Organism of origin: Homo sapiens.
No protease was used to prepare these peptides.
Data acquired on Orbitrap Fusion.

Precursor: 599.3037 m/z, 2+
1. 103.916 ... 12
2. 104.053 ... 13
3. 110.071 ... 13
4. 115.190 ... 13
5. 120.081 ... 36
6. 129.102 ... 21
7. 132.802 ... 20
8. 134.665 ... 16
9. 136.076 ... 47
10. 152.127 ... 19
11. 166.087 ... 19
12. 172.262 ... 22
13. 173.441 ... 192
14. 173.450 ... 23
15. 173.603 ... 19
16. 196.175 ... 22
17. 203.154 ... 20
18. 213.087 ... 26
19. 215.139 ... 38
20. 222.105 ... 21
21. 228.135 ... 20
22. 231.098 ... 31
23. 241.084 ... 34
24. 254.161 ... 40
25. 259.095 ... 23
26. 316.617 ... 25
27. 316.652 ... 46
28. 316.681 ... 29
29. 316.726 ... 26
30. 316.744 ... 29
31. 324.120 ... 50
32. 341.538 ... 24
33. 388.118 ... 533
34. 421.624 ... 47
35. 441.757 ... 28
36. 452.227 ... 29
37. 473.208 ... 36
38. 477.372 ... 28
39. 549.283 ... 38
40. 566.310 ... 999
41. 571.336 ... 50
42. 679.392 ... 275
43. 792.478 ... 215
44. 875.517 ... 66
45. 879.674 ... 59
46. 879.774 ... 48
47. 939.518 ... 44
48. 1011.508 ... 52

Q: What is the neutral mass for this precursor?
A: 1196.593 Da; that is (m/z − 1.00728) times 2.

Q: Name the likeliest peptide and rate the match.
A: EEM[Oxidation]LLPRFF (almost certain, 99%)

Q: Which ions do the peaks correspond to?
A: 566.310 -> y4, 388.118 -> b3-H2O, 679.392 -> y5, 792.478 -> y6, 875.517 -> y7-CH4SO, 939.518 -> y7, 254.161 -> int. PR, 549.283 -> y4-NH3, 120.081 -> Imm-F, 241.084 -> b2-H2O, 231.098 -> a2, 452.227 -> y3-NH3, 259.095 -> b2, 166.087 -> y1, 104.053 -> Imm-M

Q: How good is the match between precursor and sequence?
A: We calculate m/z 599.3023, so the error is +2.4 ppm.

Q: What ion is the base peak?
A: mz=566.310; ion=y4; description=the last 4 residues (PRFF), charge 1+

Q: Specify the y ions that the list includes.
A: y1, y4, y5, y6 and y7.

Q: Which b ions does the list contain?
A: b2.